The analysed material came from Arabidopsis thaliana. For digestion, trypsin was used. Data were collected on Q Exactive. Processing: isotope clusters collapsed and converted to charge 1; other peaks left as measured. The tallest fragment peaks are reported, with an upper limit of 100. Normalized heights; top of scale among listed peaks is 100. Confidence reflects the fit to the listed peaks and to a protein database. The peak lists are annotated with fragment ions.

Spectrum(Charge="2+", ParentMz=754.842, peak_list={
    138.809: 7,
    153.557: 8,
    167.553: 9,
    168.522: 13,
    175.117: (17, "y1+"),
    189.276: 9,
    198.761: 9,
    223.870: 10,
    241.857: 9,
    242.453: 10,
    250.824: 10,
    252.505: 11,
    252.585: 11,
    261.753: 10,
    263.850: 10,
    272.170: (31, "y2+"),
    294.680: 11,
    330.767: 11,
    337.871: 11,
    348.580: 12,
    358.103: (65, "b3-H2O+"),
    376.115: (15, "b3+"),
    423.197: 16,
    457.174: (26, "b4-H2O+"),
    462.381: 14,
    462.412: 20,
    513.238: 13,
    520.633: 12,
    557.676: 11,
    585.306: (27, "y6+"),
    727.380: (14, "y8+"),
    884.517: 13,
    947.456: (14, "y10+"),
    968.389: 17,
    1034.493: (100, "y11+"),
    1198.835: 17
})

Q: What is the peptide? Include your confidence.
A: [Acetyl]-MDSVSGYAAGAGQPR (99%)